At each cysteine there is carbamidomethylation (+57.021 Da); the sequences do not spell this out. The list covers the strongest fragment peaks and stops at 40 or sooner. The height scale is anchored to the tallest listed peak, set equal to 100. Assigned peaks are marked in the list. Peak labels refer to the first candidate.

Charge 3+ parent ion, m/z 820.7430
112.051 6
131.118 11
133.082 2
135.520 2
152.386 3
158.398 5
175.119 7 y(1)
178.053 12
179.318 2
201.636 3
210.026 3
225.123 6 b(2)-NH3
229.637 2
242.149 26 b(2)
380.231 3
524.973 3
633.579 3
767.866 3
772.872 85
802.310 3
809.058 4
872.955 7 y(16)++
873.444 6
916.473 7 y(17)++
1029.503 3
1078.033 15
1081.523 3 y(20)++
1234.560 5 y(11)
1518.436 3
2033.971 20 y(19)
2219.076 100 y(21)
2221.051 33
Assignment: IQGQSDSPLTAKGEQQAM(+15.99)QVATR
ID confidence: 90%
Alternatives: -
Elemental formula: C100H170N32O38S
Theoretical neutral mass: 2459.2075 Da
Matched intensity: 45%
Bond coverage: 7 of 22
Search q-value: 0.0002
Protein's organism: Escherichia coli
Residues the ladder does not order: I1-Q2, S5-D6, P8-K12, G13-T22

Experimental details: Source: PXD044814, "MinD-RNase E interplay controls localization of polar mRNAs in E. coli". In terms of species, the sample is from Escherichia coli. Conditions of this sample: strain: chi1488 (minicell-producing); material: minicells (cell poles); extract: anti-GFP pull-down of MS2-GFP-bound RNA, on-bead tryptic digest. Cleaved with trypsin. Note that the instrument was Q Exactive Plus. Charge deconvolution was applied to those fragments whose charge was readable.